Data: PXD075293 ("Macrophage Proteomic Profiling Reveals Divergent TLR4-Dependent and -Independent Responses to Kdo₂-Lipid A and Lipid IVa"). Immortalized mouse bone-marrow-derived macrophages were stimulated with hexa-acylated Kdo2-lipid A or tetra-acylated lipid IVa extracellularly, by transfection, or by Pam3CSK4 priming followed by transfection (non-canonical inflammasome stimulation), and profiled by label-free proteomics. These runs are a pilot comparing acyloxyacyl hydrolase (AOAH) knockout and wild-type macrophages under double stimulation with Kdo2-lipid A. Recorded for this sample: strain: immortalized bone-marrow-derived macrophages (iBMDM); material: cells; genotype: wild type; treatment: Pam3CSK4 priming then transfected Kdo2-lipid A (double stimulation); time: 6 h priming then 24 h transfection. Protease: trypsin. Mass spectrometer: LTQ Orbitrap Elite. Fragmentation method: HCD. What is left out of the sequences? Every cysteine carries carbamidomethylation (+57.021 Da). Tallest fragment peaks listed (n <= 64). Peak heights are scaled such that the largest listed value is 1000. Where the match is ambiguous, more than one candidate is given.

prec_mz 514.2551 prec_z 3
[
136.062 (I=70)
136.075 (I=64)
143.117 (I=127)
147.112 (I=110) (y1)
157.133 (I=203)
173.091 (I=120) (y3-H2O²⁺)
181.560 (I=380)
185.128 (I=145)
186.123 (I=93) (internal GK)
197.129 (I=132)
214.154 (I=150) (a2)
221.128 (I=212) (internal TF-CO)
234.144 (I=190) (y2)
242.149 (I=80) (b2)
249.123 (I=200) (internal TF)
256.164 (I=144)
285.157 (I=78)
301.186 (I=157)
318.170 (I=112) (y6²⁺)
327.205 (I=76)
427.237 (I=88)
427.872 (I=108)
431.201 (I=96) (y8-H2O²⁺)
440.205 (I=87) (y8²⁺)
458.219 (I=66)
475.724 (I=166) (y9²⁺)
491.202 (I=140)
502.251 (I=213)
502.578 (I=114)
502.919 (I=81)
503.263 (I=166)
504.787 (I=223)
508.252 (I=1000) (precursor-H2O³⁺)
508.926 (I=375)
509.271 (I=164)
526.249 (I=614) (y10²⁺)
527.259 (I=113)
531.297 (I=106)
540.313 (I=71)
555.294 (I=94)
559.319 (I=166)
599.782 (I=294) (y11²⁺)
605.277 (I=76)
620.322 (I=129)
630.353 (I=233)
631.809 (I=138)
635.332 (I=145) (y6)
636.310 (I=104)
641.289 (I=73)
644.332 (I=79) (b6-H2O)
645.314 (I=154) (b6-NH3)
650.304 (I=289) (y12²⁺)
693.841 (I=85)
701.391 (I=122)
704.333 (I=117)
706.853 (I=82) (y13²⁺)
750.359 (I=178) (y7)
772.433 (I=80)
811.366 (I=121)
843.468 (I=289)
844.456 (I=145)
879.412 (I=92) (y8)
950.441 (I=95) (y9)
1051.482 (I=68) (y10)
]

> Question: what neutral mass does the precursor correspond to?
A neutral mass of 1539.743 Da follows from (m/z − 1.00728) × 3.

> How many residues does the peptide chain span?
A total of 14 residues.

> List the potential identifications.
1. QLTFTAEDSGKESK	secure, 99%

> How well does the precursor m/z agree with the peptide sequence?
The calculated m/z comes out at 514.2545, for an error of +1.2 ppm.

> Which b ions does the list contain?
b2.

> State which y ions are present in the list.
y1, y2, y6, y7, y8, y9, y10, y11, y12 and y13.